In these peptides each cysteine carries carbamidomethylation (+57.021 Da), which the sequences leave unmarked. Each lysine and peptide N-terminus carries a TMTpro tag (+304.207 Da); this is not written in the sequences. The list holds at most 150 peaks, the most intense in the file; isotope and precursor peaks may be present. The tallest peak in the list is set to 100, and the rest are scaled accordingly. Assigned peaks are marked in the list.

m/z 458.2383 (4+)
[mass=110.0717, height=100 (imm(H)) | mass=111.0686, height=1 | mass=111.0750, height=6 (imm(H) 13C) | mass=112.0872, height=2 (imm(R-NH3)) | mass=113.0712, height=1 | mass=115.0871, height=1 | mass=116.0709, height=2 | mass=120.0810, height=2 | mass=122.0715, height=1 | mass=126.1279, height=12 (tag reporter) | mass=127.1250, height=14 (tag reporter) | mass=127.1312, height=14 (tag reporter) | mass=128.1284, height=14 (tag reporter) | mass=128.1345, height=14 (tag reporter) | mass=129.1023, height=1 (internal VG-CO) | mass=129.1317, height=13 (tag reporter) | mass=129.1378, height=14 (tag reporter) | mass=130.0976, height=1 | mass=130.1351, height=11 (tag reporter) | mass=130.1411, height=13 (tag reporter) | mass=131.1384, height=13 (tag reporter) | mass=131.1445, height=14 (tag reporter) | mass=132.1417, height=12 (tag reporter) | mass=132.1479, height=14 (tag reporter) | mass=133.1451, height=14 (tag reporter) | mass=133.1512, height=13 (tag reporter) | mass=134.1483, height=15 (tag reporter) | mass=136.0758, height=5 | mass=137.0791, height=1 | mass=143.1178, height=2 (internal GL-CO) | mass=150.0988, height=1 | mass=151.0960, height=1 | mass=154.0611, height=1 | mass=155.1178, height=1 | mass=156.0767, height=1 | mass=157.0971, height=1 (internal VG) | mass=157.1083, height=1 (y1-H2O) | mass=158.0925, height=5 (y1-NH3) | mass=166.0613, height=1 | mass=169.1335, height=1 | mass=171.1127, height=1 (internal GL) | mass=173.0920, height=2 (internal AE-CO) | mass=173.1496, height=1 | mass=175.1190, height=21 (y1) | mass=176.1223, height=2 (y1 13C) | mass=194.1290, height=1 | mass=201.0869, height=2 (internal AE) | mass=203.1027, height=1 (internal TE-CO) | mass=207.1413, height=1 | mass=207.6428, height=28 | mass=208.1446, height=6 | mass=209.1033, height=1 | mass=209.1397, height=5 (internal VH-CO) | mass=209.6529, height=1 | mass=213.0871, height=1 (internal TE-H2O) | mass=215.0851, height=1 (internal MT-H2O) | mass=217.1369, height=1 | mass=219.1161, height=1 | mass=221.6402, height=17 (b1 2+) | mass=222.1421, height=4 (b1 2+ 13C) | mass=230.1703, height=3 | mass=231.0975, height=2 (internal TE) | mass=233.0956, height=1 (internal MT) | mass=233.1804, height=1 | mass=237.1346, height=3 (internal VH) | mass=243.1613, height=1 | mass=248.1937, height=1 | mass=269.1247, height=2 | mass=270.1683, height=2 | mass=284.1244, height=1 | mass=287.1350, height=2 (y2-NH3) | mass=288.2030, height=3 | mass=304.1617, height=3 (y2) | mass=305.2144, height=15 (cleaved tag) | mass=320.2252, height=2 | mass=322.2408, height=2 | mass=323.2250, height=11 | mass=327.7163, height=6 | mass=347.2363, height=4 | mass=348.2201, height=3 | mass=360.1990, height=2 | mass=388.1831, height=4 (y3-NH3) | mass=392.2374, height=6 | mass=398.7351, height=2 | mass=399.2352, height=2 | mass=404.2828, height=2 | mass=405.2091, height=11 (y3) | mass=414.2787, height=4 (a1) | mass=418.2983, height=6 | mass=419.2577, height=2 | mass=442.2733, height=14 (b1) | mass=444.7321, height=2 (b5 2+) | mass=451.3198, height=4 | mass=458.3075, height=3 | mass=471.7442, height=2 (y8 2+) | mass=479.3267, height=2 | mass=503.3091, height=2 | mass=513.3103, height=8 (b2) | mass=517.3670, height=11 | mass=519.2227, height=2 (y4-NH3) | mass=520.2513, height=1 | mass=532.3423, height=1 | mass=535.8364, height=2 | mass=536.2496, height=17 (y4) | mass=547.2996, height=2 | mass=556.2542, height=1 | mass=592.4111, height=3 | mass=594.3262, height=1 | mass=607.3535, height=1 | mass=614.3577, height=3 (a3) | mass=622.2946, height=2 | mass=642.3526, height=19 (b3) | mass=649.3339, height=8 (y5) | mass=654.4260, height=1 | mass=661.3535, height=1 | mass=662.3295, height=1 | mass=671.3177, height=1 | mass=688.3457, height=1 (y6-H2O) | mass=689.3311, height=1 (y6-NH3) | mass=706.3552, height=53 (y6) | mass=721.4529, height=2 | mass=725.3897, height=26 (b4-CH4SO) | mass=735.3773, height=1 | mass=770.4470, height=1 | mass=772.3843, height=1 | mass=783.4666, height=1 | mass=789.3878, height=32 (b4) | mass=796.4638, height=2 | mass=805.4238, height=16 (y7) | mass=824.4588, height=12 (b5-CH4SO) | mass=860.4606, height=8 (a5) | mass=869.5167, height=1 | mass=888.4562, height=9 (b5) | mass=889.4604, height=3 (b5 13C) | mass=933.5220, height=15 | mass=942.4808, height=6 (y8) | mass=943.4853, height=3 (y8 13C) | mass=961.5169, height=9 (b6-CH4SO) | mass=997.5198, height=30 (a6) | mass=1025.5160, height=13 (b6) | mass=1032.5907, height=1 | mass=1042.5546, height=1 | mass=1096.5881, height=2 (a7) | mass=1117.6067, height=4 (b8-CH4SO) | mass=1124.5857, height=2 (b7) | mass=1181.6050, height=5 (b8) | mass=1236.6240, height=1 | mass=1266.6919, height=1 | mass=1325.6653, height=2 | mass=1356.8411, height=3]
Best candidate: HAEM[Oxidation]VHVGLMTER (99%)
PTMs: oxidation on M4 | Formula: C71[13C]7H129N21[15N]2O23S2 | Backbone bonds with an ion: 12 of 12 | Source protein: Adenylyl cyclase-associated protein (CAP1, A0A9F2QYB0) | Residues: 71-83 | Organism: Python bivittatus | Neutral mass: 1828.924 Da

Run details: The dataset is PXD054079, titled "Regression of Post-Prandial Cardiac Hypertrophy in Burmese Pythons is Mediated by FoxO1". The sample was obtained from Python bivittatus. The sample: material: heart ventricle tissue; mixed: pooled feeding timepoints (TMT multiplex). Digestion protease: trypsin. The instrument used was Q Exactive HF-X. Multiply charged fragments may be listed at their singly charged m/z, since the data were charge-deconvoluted.